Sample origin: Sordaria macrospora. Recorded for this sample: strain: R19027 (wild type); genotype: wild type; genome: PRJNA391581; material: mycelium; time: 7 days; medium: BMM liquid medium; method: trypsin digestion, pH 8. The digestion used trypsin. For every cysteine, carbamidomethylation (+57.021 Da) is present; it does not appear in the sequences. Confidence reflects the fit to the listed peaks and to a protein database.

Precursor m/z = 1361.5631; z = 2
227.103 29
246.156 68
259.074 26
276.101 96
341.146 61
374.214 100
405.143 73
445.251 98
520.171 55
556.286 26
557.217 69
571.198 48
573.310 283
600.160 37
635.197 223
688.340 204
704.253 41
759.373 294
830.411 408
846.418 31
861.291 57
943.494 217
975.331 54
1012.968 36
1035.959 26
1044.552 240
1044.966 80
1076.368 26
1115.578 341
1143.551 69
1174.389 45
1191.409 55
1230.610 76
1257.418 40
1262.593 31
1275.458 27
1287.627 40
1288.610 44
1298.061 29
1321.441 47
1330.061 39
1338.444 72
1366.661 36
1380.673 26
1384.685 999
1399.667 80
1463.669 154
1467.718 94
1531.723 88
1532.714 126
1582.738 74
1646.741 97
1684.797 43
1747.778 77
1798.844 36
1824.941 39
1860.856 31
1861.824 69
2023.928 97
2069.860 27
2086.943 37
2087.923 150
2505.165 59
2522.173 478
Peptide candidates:
1) M[+15.9949]QEDDPENTDM[+15.9949]PGDATLAADQAQAR (secure, 99%)
Mods: oxidation on M1 and oxidation on M11
Molecular formula: C106H168N32O48S2
Error: -0.5 ppm
Matched intensity: 74%
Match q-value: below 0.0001
Precursor neutral mass: 2721.112 Da
Order not fixed by the main ion series: M1-Q2, P6-E7, A15-T16, A24-R25
What each peak is: 246.156 is y2; 374.214 is y3; 445.251 is y4; 573.310 is y5; 688.340 is y6; 759.373 is y7; 830.411 is y8; 943.494 is y9; 1115.578 is y11; 1230.610 is y12; 1287.627 is y13; 1384.685 is y14; 1531.723 is y15; 1646.741 is y16; 1747.778 is y17; 1861.824 is y18; 2087.923 is y20; 276.101 is b2; 405.143 is b3; 520.171 is b4; 635.197 is b5; 861.291 is b7; 975.331 is b8; 1191.409 is b10; 1338.444 is b11; 556.286 is y5-NH3; 1366.661 is y14-H2O; 1467.718 is y15-CH4SO; 1582.738 is y16-CH4SO; 2023.928 is y20-CH4SO; 1035.959 is y20-NH3++; 259.074 is b2-NH3; 341.146 is b3-CH4SO; 571.198 is b5-CH4SO; 1174.389 is b10-NH3; 227.103 is int(PE); 557.217 is int(PENTD); 704.253 is int(PENTDM[+15.9949]); 1532.714 is y15 M+1